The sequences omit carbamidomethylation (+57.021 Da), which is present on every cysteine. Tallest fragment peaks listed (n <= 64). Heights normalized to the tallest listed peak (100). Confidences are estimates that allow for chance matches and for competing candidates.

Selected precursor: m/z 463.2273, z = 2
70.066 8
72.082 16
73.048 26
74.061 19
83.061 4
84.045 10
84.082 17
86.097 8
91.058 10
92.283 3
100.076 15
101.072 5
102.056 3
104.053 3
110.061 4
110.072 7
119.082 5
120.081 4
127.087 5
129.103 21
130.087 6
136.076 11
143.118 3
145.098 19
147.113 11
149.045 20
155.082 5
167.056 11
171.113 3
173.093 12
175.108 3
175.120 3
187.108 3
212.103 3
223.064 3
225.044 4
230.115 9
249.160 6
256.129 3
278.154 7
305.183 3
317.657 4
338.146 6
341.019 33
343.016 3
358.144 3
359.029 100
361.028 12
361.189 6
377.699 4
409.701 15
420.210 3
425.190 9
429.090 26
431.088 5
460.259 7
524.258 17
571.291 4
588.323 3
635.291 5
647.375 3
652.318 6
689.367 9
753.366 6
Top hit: ATTQVM[Oxidation]MK
Reliability: fairly confident, 95%
Modified residues: oxidation on M6
Chemical formula: C37H68N10O13S2
Theoretical neutral mass: 924.4409 Da
Mass error: -0.9 ppm
Bonds covered: 6 of 7
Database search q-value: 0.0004
Protein: BAR domain-containing protein (FUG_LOCUS511780, A0A2H3HMQ9)
Order not fixed by the main ion series: A1-T2
Peaks accounted for:
72.082	imm V
74.061	imm T
84.045	imm Q-NH3
84.082	imm K-NH3
101.072	imm Q
104.053	imm M
129.103	y1-H2O
130.087	y1-NH3
145.098	a2
147.113	y1
155.082	b2-H2O
173.093	b2
256.129	b3-H2O
278.154	y2
361.189	y3-CH4SO
425.190	y3
460.259	y4-CH4SO
524.258	y4
588.323	y5-CH4SO
635.291	y5-NH3
652.318	y5
689.367	y6-CH4SO
753.366	y6

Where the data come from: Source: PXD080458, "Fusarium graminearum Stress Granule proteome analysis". Material from Fusarium graminearum was analysed. Recorded for this sample: extract: stress granule-enriched fraction. Protein cleavage by trypsin. Note that the instrument was Q Exactive.